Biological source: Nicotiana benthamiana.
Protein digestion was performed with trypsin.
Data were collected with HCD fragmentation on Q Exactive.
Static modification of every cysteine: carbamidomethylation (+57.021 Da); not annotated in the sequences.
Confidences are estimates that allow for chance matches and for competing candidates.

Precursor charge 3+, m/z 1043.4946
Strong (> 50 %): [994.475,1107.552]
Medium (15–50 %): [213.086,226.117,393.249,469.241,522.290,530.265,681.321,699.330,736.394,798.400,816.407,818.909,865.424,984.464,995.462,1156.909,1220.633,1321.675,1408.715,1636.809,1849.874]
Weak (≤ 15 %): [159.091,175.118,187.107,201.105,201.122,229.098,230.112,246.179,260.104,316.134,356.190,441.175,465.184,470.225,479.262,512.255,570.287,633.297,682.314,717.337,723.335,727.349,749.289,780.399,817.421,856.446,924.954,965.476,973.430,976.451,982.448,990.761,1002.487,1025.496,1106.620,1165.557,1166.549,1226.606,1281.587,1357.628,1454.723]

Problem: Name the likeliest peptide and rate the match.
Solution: SVTQATEVWYDPDPMSTLIEEDVEFVK (0.99)

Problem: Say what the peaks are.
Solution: 159.091 -> Imm-W; 187.107 -> b(2)+; 201.105 -> PM-CO internal; 201.122 -> VT internal; 213.086 -> DP internal; 229.098 -> PM internal; 230.112 -> TQ internal; 246.179 -> y(2)+; 316.134 -> PMS internal; 393.249 -> y(3)+; 441.175 -> PDPM internal; 469.241 -> b(5)-H2O+; 470.225 -> b(5)-NH3+; 522.290 -> y(4)+; 530.265 -> PMSTL internal; 570.287 -> b(6)-H2O+; 699.330 -> b(7)-H2O+; 717.337 -> b(7)+; 736.394 -> y(6)+; 798.400 -> b(8)-H2O+; 816.407 -> b(8)+; 818.909 -> y(14)++; 865.424 -> y(7)+; 924.954 -> y(16)++; 976.451 -> y(8)-H2O+; 982.448 -> y(17)++; 984.464 -> b(9)-H2O+; 994.475 -> y(8)+; 1002.487 -> b(9)+; 1107.552 -> y(9)+; 1165.557 -> b(10)+; 1220.633 -> y(10)+; 1321.675 -> y(11)+; 1408.715 -> y(12)+; 1636.809 -> y(14)+

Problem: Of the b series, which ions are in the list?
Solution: b2, b7, b8, b9 and b10.

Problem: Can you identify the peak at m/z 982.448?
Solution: The signal at m/z 982.448 is annotated y(17)++: the last 17 residues (DPDPMSTLIEEDVEFVK), charge 2+.